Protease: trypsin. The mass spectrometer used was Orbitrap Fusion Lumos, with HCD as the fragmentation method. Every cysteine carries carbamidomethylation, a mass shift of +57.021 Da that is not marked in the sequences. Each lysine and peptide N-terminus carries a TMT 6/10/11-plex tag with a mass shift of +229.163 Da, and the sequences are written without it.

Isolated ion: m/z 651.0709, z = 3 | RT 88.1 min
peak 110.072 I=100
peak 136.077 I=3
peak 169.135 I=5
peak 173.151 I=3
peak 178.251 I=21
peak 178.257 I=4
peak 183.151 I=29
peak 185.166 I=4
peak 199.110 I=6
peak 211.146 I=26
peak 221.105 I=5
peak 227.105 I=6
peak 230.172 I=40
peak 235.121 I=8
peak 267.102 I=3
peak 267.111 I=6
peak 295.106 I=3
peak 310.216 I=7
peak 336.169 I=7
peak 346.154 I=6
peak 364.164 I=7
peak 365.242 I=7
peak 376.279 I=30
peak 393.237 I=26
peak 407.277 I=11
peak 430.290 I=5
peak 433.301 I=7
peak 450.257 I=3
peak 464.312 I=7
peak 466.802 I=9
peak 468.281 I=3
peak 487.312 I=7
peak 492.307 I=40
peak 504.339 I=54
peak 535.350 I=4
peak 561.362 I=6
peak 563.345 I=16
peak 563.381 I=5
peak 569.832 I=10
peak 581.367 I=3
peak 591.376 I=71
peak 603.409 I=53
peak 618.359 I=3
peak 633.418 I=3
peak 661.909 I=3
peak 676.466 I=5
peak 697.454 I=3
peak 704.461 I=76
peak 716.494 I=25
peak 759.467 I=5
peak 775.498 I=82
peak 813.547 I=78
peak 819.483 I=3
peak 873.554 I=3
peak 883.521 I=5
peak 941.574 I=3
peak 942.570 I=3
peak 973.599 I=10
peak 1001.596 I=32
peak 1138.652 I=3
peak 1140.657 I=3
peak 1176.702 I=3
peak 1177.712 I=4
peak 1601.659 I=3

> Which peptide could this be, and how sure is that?
YVVLAPEHPLVQK
Conf.: firm

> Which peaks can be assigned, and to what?
- imm. H, 110.072
- imm. Y, 136.077
- internal-PL-CO, 183.151
- internal-PE-CO, 199.110
- internal-PL, 211.146
- internal-PE, 227.105
- whole tag, 230.172
- internal-HP, 235.121
- internal-EH, 267.111
- internal-PLV, 310.216
- internal-PEH-H2O, 346.154
- internal-PEH, 364.164
- a1, 365.242
- y1, 376.279
- b1, 393.237
- y5++, 407.277
- a2, 464.312
- y2-NH3, 487.312
- b2, 492.307
- y2, 504.339
- a3, 563.381
- b8++, 569.832
- b3, 591.376
- y3, 603.409
- b9++, 618.359
- a4, 676.466
- b4, 704.461
- y4, 716.494
- b5, 775.498
- y5, 813.547
- a7, 973.599
- b7, 1001.596
- b8, 1138.652
- y8, 1176.702
- y8 M+1, 1177.712

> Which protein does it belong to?
Leucine--tRNA ligase (leuS, B8FUR3), residues 258 to 270.

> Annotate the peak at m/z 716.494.
m/z 716.494 = y4; the last 4 residues (LVQK), charge 1+.